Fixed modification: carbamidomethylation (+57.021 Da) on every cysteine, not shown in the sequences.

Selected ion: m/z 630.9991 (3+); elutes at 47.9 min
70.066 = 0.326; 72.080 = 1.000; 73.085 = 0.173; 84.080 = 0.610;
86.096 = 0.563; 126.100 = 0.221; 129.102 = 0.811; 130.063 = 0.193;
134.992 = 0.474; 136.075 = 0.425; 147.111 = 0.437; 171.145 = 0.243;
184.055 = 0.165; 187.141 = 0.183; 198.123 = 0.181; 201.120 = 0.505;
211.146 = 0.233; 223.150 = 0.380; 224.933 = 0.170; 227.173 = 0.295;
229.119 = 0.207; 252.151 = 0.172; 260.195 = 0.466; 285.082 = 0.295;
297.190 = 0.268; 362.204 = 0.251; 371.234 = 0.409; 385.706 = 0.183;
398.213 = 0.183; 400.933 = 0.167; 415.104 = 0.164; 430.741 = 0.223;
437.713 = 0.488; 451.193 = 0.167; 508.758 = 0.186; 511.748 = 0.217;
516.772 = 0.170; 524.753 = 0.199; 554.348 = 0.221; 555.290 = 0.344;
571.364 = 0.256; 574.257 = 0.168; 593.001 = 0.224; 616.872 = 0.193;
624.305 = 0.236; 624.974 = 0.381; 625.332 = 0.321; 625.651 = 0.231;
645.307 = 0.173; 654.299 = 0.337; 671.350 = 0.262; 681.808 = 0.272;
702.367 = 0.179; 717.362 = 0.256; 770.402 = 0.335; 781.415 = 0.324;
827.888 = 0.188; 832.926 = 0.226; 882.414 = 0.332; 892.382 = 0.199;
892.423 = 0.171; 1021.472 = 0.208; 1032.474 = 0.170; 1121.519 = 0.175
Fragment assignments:
y1	147.111
y2	260.195
y3 2+	187.141
y7 2+	430.741
y12 2+	717.362
y13 2+	781.415
b2	229.119
b11 2+	654.299
y1-H2O	129.102
b11-H2O 2+	645.307
a2	201.120
p-NH3 3+	625.332
immonium P	70.066
immonium K-NH3	84.080
immonium L/I	86.096
Suggested sequence: DLTKDENSKFENPILK
Chance of being right: 99%
Formula: C83H135N21O29; Theoretical neutral mass: 1889.9735 Da; Mass error: +1.1 ppm; Intensity explained: 31%; Residues whose order the peaks leave open: D1-L2, D5-K9, F10-E11, N12-P13

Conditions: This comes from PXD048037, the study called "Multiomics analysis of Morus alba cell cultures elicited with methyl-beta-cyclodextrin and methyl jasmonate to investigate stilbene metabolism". The biological source of the sample is Morus alba. Recorded for this sample: material: suspension culture cells; extract: total protein, phenol extraction, tryptic digest; time: 72 h. Proteins were digested with trypsin. Acquisition: CID on 6550 iFunnel Q-TOF LC/MS.